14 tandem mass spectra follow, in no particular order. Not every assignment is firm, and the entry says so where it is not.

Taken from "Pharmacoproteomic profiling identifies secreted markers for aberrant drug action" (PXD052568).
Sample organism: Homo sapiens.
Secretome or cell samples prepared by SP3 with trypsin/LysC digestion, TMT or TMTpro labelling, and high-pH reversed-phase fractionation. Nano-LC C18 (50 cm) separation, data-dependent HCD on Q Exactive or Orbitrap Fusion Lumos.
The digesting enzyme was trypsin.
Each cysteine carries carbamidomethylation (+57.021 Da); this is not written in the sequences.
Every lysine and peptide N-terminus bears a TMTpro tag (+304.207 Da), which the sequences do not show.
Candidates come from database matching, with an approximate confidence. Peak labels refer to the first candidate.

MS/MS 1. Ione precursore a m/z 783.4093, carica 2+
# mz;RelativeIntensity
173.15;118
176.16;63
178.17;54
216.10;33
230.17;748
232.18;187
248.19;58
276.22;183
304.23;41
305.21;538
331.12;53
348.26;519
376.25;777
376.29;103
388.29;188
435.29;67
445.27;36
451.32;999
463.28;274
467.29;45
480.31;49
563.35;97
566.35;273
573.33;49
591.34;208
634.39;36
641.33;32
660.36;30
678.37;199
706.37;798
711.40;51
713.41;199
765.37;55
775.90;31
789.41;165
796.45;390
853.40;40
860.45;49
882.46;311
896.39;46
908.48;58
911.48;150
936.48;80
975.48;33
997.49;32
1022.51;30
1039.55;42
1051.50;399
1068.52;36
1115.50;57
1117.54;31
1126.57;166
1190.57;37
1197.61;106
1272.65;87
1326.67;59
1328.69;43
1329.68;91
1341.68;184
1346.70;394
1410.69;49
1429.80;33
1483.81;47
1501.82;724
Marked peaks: 451.32 [y1 +K], 566.35 [y2 +D], 713.41 [y3 +F], 860.45 [y4 +M[Oxidation]], 975.48 [y5 +D], 1190.57 [y7 +SQ], 376.25 [b1 +A], 463.28 [b2 +S], 591.34 [b3 +Q], 706.37 [b4 +D], 853.40 [b5 +M[Oxidation]], 1115.50 [b7 +FD], 796.45 [y4-CH4SO], 911.48 [y5-CH4SO], 1126.57 [y7-CH4SO], 445.27 [b2-H2O], 573.33 [b3-H2O], 789.41 [b5-CH4SO], 936.48 [b6-CH4SO], 1051.50 [b7-CH4SO], 348.26 [a1], 435.29 [a2], 563.35 [a3], 678.37 [a4], 216.10 [internal SQ], 331.12 [internal SQD], 305.21 [tag ion]
Plausible peptides:
1. ASQDM[Oxidation]FDK (prob. 0.99)

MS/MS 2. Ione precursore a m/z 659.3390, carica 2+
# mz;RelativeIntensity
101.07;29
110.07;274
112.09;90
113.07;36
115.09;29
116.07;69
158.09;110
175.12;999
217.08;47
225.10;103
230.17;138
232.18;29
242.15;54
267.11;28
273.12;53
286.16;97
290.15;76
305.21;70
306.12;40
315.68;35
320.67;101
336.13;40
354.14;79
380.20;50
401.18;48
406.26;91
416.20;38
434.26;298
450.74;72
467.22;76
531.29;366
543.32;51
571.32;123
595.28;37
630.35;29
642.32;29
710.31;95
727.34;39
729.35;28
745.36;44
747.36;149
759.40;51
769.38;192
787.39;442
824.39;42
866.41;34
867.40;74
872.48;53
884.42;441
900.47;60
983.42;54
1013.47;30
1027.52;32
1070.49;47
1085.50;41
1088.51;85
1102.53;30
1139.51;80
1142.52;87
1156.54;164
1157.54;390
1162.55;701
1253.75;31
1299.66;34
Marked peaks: 175.12 [y1 +R], 290.15 [y2 +D], 531.29 [y4 +LQ], 747.36 [y6 +SE], 884.42 [y7 +H], 434.26 [b1 +E], 571.32 [b2 +H], 787.39 [b4 +SE], 900.47 [b5 +L], 450.74 [b5 2+], 158.09 [y1-NH3], 273.12 [y2-NH3], 401.18 [y3-NH3], 642.32 [y5-H2O], 729.35 [y6-H2O], 866.41 [y7-H2O], 867.40 [y7-NH3], 769.38 [b4-H2O], 406.26 [a1], 543.32 [a2], 630.35 [a3], 759.40 [a4], 872.48 [a5], 217.08 [internal SE], 225.10 [internal HS], 242.15 [internal LQ], 336.13 [internal HSE-H2O], 354.14 [internal HSE], 467.22 [internal HSEL], 101.07 [immonium Q], 110.07 [immonium H], 112.09 [immonium R-NH3], 305.21 [tag ion]
Plausible peptides:
1. EHSELQDR (prob. 0.99)

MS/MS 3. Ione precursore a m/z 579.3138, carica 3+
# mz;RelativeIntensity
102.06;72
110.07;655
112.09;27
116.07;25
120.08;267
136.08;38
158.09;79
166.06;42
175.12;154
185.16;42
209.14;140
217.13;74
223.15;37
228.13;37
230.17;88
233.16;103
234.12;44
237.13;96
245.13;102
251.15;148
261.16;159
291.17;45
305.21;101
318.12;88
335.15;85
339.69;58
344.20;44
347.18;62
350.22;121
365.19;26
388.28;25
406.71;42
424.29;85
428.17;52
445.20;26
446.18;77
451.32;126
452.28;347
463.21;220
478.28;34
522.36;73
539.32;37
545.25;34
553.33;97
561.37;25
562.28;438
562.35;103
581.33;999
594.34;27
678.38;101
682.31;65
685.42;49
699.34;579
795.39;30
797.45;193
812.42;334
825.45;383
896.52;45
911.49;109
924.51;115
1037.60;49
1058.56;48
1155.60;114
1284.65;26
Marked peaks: 175.12 [y1 +R], 335.15 [y2 +C], 463.21 [y3 +Q], 562.28 [y4 +V], 699.34 [y5 +H], 812.42 [y6 +L], 406.71 [y6 2+], 911.49 [y7 +V], 1058.56 [y8 +F], 1155.60 [y9 +P], 1284.65 [y10 +E], 452.28 [b1 +F], 581.33 [b2 +E], 678.38 [b3 +P], 825.45 [b4 +F], 924.51 [b5 +V], 1037.60 [b6 +L], 158.09 [y1-NH3], 318.12 [y2-NH3], 445.20 [y3-H2O], 446.18 [y3-NH3], 545.25 [y4-NH3], 682.31 [y5-NH3], 795.39 [y6-NH3], 424.29 [a1], 553.33 [a2], 797.45 [a4], 896.52 [a5], 209.14 [internal HV-CO], 217.13 [internal PF-CO], 223.15 [internal LH-CO], 228.13 [internal VQ], 237.13 [internal HV], 245.13 [internal PF], 251.15 [internal LH], 344.20 [internal PFV], 350.22 [internal VLH], 365.19 [internal HVQ], 478.28 [internal LHVQ], 594.34 [internal PFVLH], 102.06 [immonium E], 110.07 [immonium H], 112.09 [immonium R-NH3], 120.08 [immonium F], 305.21 [tag ion]
Plausible peptides:
1. FEPFVLHVQCR (prob. 0.99)

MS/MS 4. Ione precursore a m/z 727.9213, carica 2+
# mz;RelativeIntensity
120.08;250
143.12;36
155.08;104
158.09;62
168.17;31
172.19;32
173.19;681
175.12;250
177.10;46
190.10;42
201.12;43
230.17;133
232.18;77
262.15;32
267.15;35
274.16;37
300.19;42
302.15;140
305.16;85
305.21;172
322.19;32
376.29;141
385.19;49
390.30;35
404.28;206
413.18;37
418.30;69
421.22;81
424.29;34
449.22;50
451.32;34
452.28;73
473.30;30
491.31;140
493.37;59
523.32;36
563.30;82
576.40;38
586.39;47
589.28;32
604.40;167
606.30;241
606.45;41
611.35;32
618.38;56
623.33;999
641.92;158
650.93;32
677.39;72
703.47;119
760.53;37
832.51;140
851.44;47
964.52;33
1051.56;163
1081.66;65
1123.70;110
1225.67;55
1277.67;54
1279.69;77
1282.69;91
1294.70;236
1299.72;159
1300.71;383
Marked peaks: 175.12 [y1 +R], 322.19 [y2 +F], 623.33 [y5 +PGF], 851.44 [y7 +VE], 964.52 [y8 +I], 1051.56 [y9 +S], 404.28 [b1 +V], 491.31 [b2 +S], 604.40 [b3 +I], 703.47 [b4 +V], 832.51 [b5 +E], 158.09 [y1-NH3], 305.16 [y2-NH3], 606.30 [y5-NH3], 473.30 [b2-H2O], 586.39 [b3-H2O], 376.29 [a1], 576.40 [a3], 155.08 [internal PG], 201.12 [internal SI], 300.19 [internal SIV], 302.15 [internal PGF], 449.22 [internal PGFF], 120.08 [immonium F], 305.21 [tag ion]
Plausible peptides:
1. VSIVEPGFFR (prob. 0.99)

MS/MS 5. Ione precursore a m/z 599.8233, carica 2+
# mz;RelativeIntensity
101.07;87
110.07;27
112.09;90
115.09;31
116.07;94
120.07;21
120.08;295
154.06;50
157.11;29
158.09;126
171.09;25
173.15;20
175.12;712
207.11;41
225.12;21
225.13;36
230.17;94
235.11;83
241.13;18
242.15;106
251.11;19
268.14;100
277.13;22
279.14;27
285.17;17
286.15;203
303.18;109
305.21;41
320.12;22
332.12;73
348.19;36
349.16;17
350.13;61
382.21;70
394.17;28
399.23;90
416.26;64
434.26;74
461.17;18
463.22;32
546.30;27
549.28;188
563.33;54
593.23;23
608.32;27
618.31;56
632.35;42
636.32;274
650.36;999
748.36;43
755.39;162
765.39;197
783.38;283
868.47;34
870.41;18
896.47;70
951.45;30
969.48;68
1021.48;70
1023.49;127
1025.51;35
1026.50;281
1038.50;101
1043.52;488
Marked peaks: 175.12 [y1 +R], 303.18 [y2 +Q], 416.26 [y3 +L], 563.33 [y4 +F], 650.36 [y5 +S], 765.39 [y6 +D], 434.26 [b1 +E], 549.28 [b2 +D], 636.32 [b3 +S], 783.38 [b4 +F], 896.47 [b5 +L], 157.11 [y1-H2O], 158.09 [y1-NH3], 285.17 [y2-H2O], 286.15 [y2-NH3], 399.23 [y3-NH3], 546.30 [y4-NH3], 632.35 [y5-H2O], 748.36 [y6-NH3], 618.31 [b3-H2O], 608.32 [a3], 755.39 [a4], 868.47 [a5], 207.11 [internal SF-CO], 235.11 [internal SF], 242.15 [internal LQ], 332.12 [internal DSF-H2O], 348.19 [internal SFL], 350.13 [internal DSF], 463.22 [internal DSFL], 101.07 [immonium Q], 112.09 [immonium R-NH3], 120.08 [immonium F], 305.21 [tag ion]
Plausible peptides:
1. EDSFLQR (prob. 0.99)

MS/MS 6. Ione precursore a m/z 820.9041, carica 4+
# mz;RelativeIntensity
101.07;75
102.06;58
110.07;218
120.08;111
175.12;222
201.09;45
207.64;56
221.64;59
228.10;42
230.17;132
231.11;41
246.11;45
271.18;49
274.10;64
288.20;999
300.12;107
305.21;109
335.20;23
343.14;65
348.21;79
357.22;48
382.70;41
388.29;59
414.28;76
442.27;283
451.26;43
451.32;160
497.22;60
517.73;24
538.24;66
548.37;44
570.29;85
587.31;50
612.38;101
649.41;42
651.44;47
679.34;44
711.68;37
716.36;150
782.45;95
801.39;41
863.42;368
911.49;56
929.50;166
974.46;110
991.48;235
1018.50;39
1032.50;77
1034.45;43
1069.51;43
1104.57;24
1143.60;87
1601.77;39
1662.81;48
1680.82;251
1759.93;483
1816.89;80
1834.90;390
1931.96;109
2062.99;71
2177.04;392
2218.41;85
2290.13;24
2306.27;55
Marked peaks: 175.12 [y1 +R], 288.20 [y2 +L], 587.31 [y5 +PSD], 716.36 [y6 +E], 863.42 [y7 +F], 991.48 [y8 +Q], 1104.57 [y9 +I], 1069.51 [y18 2+], 442.27 [b1 +H], 221.64 [b1 2+], 612.38 [b3 +LG], 357.22 [b4 2+ +T], 929.50 [b6 +SE], 1143.60 [b8 +VD], 1680.82 [b12], 1834.90 [b14 +PG], 1931.96 [b15 +P], 2062.99 [b16 +M], 2177.04 [b17 +N], 2290.13 [b18 +I], 271.18 [y2-NH3], 570.29 [y5-NH3], 974.46 [y8-NH3], 348.21 [b4-H2O 2+], 782.45 [b5-H2O], 911.49 [b6-H2O], 1662.81 [b12-H2O], 1816.89 [b14-H2O], 414.28 [a1], 228.10 [internal GTS-H2O], 246.11 [internal GTS], 300.12 [internal PSD], 343.14 [internal PMN], 497.22 [internal PGPMN], 538.24 [internal DHER], 101.07 [immonium Q], 102.06 [immonium E], 110.07 [immonium H], 120.08 [immonium F], 305.21 [tag ion]
Plausible peptides:
1. HLGTSEVDHERDPGPMNIQFEPSDLR (prob. 0.99)

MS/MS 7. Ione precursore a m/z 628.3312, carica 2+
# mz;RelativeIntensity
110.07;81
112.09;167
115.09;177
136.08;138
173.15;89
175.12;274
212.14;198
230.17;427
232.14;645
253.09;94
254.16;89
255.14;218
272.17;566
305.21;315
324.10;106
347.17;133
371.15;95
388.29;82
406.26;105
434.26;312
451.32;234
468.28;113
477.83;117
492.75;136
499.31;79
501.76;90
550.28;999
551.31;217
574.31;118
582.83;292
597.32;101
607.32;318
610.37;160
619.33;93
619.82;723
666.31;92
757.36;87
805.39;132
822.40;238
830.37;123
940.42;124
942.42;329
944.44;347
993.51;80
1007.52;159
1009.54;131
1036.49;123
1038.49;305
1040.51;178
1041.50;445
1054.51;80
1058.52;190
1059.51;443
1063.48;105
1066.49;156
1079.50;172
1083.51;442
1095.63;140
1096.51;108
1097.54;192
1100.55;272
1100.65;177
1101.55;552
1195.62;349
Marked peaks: 175.12 [y1 +R], 272.17 [y2 +P], 499.31 [y4 +AR], 822.40 [y6 +YC], 434.26 [b1 +E], 597.32 [b2 +Y], 492.75 [b5 2+ +CAR], 254.16 [y2-H2O], 255.14 [y2-NH3], 805.39 [y6-NH3], 406.26 [a1], 619.33 [precursor-H2O 2+], 619.82 [precursor-NH3 2+], 112.09 [immonium R-NH3], 136.08 [immonium Y], 305.21 [tag ion]
Plausible peptides:
1. EYCARPR (prob. 0.75)
2. something else (prob. 0.25)

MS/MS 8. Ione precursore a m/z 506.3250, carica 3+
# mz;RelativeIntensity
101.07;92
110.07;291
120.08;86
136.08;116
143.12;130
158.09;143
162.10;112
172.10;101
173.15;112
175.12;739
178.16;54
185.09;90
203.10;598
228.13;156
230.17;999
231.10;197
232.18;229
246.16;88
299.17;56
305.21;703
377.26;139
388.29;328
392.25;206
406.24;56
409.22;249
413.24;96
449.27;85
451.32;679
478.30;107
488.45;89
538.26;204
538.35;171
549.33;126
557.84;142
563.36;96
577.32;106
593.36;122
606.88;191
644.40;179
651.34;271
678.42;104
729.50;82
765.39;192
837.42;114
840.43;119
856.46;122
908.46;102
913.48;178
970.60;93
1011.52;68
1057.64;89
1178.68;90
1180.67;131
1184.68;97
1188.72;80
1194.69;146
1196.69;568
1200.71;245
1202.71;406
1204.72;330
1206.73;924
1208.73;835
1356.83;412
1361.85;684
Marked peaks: 451.32 [y1 +K], 563.36 [y6 2+], 392.25 [b1 +S], 449.27 [b2 +G], 577.32 [b4 +AG], 549.33 [a4], 305.21 [tag ion]
Plausible peptides:
1. SGAGKGK (prob. 0.55)
2. something else (prob. 0.45)

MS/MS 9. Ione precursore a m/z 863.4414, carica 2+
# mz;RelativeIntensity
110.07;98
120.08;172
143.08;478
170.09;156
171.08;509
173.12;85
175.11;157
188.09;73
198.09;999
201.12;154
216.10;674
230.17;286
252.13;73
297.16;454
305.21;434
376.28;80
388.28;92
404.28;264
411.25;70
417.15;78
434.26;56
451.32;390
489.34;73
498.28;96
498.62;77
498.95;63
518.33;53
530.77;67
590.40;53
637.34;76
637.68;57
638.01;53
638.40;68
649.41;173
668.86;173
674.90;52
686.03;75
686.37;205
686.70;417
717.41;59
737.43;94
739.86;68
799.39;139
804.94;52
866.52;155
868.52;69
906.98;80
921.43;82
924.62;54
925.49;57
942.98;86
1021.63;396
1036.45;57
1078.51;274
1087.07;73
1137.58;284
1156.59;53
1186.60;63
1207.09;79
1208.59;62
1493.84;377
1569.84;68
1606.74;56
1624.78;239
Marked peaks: no assignments
Plausible peptides: no peptide assigned

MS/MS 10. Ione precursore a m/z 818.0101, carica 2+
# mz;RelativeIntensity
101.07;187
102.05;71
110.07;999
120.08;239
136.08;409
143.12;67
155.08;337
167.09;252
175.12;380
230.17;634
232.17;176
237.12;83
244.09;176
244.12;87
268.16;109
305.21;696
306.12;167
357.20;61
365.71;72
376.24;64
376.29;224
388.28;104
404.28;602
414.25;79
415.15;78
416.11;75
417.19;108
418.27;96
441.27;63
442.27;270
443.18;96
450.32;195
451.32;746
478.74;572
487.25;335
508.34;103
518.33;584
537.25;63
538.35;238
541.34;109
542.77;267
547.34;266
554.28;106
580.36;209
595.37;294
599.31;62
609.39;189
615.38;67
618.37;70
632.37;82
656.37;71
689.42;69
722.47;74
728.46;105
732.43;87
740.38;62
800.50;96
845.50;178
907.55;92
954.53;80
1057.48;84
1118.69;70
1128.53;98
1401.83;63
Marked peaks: 451.32 [y1 +K], 538.35 [y2 +S], 609.39 [y3 +A], 722.47 [y4 +L], 907.55 [y6 +QG], 404.28 [b1 +V], 518.33 [b2 +N], 615.38 [b3 +P], 728.46 [b4 +I], 376.29 [a1], 101.07 [immonium Q], 305.21 [tag ion]
Plausible peptides:
1. VNPIQGLASK (prob. 0.90)

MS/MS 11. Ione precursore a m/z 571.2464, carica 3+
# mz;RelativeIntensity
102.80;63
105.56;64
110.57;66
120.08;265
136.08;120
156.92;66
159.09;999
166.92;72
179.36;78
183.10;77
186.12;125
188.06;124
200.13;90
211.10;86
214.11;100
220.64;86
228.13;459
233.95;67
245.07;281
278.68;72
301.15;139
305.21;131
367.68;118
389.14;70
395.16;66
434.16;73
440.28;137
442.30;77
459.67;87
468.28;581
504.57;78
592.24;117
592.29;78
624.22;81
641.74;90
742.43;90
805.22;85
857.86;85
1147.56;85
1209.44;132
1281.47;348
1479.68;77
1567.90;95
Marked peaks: no assignments
Plausible peptides: no peptide assigned

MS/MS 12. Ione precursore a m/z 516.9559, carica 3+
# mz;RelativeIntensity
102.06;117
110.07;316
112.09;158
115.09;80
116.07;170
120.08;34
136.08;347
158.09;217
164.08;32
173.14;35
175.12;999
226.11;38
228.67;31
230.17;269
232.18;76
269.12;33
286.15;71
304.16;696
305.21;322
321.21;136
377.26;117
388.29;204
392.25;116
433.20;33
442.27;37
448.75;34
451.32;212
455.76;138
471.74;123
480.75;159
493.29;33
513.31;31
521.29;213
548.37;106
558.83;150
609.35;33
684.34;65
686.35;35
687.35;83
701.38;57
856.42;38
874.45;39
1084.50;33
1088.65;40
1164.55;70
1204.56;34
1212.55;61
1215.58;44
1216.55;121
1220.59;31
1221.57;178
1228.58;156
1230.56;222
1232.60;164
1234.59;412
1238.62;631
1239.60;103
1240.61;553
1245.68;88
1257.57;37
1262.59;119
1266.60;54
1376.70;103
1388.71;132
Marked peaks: 175.12 [y1 +R], 304.16 [y2 +E], 433.20 [y3 +E], 392.25 [b1 +S], 521.29 [b2 +E], 558.83 [b4 2+ +YK], 158.09 [y1-NH3], 286.15 [y2-H2O], 493.29 [a2], 102.06 [immonium E], 112.09 [immonium R-NH3], 136.08 [immonium Y], 305.21 [tag ion]
Plausible peptides:
1. SEYKEER (prob. 0.95)

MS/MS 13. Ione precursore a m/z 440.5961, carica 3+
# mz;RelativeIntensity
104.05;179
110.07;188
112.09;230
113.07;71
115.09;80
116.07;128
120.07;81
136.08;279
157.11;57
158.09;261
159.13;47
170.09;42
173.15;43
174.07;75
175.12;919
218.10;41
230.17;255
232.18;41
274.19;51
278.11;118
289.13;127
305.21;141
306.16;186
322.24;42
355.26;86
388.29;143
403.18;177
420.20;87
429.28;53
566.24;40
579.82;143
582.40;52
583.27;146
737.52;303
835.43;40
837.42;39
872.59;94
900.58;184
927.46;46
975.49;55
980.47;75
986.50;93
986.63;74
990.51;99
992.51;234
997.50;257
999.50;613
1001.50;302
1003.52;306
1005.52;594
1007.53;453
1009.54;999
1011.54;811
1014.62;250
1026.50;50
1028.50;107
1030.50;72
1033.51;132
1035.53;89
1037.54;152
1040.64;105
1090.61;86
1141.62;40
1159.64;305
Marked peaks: no assignments
Plausible peptides: no confident match

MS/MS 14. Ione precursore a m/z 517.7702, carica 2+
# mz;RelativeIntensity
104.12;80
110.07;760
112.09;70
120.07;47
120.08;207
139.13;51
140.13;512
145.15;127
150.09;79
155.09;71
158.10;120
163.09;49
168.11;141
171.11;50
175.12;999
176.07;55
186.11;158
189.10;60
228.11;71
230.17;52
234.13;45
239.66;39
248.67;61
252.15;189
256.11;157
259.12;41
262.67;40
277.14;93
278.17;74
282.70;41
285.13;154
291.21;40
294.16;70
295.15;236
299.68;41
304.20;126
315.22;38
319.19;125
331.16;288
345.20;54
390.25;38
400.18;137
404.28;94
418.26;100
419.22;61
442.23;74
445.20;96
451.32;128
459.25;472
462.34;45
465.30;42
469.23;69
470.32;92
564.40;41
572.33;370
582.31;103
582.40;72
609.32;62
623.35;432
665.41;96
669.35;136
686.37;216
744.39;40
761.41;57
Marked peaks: no assignments
Plausible peptides: no confident match